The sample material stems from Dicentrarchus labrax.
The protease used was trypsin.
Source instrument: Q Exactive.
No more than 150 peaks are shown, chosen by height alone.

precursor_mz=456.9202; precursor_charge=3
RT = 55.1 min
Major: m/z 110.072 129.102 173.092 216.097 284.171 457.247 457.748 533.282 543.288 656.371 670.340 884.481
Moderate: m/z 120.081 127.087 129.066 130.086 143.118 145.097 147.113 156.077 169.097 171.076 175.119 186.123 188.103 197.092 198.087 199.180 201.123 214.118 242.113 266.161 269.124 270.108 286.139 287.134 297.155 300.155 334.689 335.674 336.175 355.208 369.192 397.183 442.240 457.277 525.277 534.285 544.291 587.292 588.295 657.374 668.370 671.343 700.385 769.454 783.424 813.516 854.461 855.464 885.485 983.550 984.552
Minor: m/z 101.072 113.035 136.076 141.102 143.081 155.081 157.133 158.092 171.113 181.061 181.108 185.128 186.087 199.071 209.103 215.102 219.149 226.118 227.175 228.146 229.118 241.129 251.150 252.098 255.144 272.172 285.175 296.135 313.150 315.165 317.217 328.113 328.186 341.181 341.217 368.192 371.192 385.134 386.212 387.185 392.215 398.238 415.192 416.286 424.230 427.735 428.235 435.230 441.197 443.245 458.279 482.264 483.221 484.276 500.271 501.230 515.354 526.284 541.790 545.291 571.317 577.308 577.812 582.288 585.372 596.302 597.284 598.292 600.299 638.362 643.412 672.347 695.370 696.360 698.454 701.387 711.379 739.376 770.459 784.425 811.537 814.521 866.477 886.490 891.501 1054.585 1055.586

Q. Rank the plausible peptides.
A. VNTAVDLITSAHK, very high, 99%

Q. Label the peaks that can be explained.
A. 110.072: imm. H, 129.102: y1-18, 130.086: y1-17, 147.113: y1, 186.123: a2, 197.092: b2-17, 214.118: b2, 266.161: y2-18, 269.124: int(NTA-18), 284.171: y2, 285.175: y2 isotope, 286.139: int(AVD), 287.134: int(NTA), 296.135: int(SAH), 297.155: b3-18, 315.165: b3, 328.186: int(VDL), 355.208: y3, 368.192: b4-18, 387.185: int(TAVD), 397.183: int(TSAH), 424.230: y4-18, 442.240: y4, 443.245: y4 isotope, 525.277: y5-18, 526.284: y5-18 isotope, 543.288: y5, 544.291: y5 isotope, 545.291: y5 2nd isotope, 582.288: b6-18, 600.299: b6, 638.362: y6-18, 656.371: y6, 657.374: y6 isotope, 695.370: b7-18, 696.360: b7-17, 769.454: y7, 770.459: y7 isotope, 866.477: y8-18, 884.481: y8, 885.485: y8 isotope, 886.490: y8 2nd isotope, 983.550: y9, 984.552: y9 isotope, 1054.585: y10, 1055.586: y10 isotope
Looks chimeric with: ILSGSVILKPNVK, 3+, precursor 456.62. Ions: 227.175: b2, 457.277: y4, 585.372: y5, 698.454: y6, 811.537: y7